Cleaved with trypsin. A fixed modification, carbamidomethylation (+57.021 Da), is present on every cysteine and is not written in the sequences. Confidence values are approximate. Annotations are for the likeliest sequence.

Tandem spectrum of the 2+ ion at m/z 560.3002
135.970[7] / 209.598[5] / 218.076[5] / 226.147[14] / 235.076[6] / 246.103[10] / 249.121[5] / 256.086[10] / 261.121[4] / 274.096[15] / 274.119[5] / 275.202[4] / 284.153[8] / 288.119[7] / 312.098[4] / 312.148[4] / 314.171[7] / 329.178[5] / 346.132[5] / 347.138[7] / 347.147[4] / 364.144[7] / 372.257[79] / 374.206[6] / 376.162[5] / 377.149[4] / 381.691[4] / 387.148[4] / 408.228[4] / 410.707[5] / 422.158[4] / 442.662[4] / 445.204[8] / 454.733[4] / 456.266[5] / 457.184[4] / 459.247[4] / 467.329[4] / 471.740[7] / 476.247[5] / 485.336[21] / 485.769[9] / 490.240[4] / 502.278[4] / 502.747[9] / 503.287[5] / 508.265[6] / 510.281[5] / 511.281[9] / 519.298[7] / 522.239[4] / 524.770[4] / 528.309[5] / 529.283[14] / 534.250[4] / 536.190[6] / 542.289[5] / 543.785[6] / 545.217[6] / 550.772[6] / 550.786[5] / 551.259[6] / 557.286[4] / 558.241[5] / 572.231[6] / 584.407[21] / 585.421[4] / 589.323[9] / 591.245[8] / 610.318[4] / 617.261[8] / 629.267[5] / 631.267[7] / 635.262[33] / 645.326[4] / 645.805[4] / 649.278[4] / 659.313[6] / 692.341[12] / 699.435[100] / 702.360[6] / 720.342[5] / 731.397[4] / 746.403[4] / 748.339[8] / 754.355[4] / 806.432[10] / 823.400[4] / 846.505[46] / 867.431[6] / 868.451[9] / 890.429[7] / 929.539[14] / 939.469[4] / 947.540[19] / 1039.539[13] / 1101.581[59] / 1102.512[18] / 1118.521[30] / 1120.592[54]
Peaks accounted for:
275.202: y2 +KK
372.257: y3 +P
485.336: y4 +L
584.407: y5 +V
699.435: y6 +D
846.505: y7 +F
947.540: y8 +T
274.096: b3 +DGT
536.190: b5 +FD
635.262: b6 +V
748.339: b7 +L
467.329: y4-H2O
929.539: y8-H2O
256.086: b3-H2O
617.261: b6-H2O
246.103: a3
364.144: internal TFD
Putative peptide: DGTFDVLPKK - near certain
PTMs: none; Chemical formula: C51H82N12O16; Calculated monoisotopic mass: 1118.5972 Da; Precursor error: -10.1 ppm; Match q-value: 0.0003; Precursor neutral mass: 1118.586 Da; Specificity: one end was not made by the enzyme; Stretches of unproven order: D1-G2